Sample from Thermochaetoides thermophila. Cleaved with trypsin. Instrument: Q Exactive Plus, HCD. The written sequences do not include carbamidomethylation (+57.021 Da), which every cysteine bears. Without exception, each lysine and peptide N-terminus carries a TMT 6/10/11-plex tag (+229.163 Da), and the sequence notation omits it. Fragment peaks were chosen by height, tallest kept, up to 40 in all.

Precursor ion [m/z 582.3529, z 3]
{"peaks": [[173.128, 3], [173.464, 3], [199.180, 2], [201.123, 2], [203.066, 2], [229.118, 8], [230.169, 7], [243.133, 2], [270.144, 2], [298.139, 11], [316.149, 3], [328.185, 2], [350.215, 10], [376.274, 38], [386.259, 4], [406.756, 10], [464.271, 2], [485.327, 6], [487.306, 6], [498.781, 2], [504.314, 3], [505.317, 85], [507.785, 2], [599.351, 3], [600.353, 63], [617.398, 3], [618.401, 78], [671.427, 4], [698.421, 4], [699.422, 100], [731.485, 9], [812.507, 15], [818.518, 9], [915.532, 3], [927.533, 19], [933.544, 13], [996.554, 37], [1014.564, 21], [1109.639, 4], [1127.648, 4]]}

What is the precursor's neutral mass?
With 1.00728 as the proton mass, (m/z − 1.00728) × 3 = 1744.037 Da.

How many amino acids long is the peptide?
12 amino acid residues.

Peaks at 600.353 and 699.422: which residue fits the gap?
The separation is 99.069, consistent with valine (V) at residue mass 99.068.

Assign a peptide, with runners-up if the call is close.
GVVDVIDSLLEK
P(correct): 99%

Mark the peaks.
y_1 (376.274), y_2 (505.317), y_3 (618.401), y_4 (731.485), y_5 (818.518), y_6 (933.544), b_2 (386.259), b_3 (485.327), b_4 (600.353), b_5 (699.422), b_6 (812.507), b_7 (927.533), b_8 (1014.564), b_9 (1127.648), y_2-H2O (487.306), y_6-H2O (915.532), b_8-H2O (996.554), b_9-H2O (1109.639), a_5 (671.427), internal SL-CO (173.128), internal SL (201.123), internal DS (203.066), internal ID (229.118), internal LE (243.133), internal IDS-H2O (298.139), internal IDS (316.149), internal DVI (328.185), whole tag (230.169)

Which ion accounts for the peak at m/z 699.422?
The ion b_5 accounts for m/z 699.422: the first 5 residues (GVVDV), charge 1+.